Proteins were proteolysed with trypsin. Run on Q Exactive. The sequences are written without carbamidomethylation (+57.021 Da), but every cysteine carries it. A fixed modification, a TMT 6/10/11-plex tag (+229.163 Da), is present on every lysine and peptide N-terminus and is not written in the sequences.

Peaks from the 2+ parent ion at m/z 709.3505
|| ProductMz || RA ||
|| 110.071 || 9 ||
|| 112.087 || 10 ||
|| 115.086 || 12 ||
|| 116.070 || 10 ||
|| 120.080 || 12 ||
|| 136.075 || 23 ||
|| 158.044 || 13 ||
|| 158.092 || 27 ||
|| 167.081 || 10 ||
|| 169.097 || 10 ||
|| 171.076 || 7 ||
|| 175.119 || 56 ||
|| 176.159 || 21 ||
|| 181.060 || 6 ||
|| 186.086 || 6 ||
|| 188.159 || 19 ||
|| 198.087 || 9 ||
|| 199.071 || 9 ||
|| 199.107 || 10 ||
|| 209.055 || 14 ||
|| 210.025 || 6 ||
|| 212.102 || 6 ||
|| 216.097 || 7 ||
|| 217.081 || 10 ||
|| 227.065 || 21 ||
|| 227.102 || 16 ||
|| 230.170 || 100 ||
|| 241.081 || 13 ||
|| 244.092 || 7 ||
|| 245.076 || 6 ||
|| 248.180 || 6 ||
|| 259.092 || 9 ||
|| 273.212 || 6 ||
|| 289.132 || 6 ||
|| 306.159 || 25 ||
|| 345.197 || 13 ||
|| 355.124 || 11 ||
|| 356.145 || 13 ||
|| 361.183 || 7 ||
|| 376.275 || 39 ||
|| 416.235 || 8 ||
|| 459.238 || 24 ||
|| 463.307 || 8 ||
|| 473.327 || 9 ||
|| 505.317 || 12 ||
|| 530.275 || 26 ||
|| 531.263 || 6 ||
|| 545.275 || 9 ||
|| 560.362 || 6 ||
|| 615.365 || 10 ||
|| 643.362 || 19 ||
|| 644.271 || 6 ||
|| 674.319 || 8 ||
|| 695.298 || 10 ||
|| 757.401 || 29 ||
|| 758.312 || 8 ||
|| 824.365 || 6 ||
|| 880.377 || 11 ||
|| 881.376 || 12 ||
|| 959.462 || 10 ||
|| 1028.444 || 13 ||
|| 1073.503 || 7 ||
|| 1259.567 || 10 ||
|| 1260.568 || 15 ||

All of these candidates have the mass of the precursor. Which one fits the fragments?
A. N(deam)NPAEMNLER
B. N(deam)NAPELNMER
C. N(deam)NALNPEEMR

C fits best.

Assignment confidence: very strong, 99%
Fragment matches: 175.12: y1 | 306.16: y2 | 959.46: y8 | 1073.50: y9 | 345.20: b1 | 459.24: b2 | 530.28: b3 | 643.36: b4 | 757.40: b5 | 158.09: y1-NH3 | 289.13: y2-NH3 | 644.27: y5-NH3 | 758.31: y6-NH3 | 615.37: a4 | 356.15: internal PEE | 112.09: imm(R-NH3) | 230.17: cleaved tag